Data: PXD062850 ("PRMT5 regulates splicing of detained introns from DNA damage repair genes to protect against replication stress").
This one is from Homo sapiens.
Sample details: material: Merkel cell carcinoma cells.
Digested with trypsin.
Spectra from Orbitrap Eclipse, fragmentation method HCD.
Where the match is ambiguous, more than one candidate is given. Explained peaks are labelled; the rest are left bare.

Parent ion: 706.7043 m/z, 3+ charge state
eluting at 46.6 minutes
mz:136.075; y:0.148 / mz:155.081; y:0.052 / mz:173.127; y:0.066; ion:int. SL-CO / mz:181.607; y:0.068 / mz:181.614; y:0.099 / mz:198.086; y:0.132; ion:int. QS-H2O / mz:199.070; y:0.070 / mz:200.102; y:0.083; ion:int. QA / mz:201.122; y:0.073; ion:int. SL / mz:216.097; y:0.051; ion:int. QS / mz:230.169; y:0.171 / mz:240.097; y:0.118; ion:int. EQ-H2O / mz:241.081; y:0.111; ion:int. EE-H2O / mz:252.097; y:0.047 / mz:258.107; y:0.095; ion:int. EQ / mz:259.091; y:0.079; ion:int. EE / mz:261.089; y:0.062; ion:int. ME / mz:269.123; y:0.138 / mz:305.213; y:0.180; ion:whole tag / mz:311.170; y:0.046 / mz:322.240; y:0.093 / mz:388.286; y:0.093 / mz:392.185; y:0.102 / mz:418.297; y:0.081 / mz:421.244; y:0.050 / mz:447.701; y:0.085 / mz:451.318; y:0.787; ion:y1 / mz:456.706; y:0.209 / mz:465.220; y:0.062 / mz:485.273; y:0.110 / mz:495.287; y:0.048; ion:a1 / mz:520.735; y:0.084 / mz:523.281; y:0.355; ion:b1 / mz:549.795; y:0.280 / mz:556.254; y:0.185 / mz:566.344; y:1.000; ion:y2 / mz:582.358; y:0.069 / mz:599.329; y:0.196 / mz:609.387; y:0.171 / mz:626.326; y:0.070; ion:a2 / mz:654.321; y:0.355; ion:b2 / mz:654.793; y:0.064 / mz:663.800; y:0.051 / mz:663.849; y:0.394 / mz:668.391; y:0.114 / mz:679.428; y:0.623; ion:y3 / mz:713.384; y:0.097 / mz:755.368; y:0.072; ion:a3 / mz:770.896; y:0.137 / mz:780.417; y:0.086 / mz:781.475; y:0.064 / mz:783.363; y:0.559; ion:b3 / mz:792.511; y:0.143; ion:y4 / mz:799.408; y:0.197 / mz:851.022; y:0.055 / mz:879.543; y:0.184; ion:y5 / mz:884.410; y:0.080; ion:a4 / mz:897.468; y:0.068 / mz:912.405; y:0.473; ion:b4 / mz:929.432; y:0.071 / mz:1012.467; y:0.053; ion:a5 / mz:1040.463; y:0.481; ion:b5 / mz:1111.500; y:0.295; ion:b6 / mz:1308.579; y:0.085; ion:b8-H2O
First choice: (tmtpro)-W(diox)MEEQAQSLIDK(tmtpro) - fairly high
Mods: a TMTpro tag on the N-terminus, dioxidation on W1 and a TMTpro tag on K12 | Calculated monoisotopic mass: 2117.0960 Da | Mass error: -2.3 ppm | Explained intensity: 62% | Bond coverage: 11 of 11 | Protein: U1 small nuclear ribonucleoprotein C (SNRPC, P09234) | Precursor neutral mass: 2117.091 Da | Order taken from the database: none